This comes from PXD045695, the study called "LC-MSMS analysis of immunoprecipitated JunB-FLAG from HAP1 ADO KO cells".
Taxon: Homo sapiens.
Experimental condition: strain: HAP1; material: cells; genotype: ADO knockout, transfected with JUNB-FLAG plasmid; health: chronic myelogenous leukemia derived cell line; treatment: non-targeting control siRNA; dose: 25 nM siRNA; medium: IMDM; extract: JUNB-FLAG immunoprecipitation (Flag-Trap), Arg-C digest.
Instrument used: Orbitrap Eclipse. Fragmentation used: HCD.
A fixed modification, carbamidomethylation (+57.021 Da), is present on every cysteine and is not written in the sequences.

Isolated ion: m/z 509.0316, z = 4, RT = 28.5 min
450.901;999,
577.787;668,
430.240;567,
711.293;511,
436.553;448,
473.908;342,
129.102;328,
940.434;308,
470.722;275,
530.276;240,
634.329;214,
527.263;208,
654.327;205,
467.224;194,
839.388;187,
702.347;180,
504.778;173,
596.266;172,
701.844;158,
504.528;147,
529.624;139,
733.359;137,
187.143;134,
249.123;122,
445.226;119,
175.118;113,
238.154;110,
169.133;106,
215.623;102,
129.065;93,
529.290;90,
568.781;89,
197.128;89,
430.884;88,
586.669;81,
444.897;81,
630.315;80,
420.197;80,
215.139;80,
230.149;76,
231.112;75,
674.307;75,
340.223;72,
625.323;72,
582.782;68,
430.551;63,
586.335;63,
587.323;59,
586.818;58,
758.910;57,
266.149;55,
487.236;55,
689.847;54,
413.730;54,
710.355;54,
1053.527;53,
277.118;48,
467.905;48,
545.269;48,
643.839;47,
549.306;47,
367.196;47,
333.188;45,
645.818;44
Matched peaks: 175.118 [y1] | 215.623 [y4^2] | 249.123 [a2] | 277.118 [b2] | 333.188 [y3] | 430.240 [y4] | 445.226 [y8^2] | 504.528 [prec-H2O^4] | 504.778 [prec-NH3^4] | 527.263 [y5-H2O] | 530.276 [y10^2] | 545.269 [y5] | 586.335 [y16^3] | 586.669 [y16^3 iso1] | 586.818 [y11^2] | 587.323 [y11^2 iso1] | 643.839 [y12^2] | 674.307 [y6]
Sequence: EFLKTKNLGLSKEDPASR
Confidence in the match: very high, 99%
Formula: C89H149N25O29 | Mass error: +1.0 ppm | Bond coverage: 10 of 17 | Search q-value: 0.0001 | Protein match: Endosome-associated-trafficking regulator 1 (ENTR1, Q96C92) | Protein positions: 113-130 | Measured neutral mass: 2032.097 Da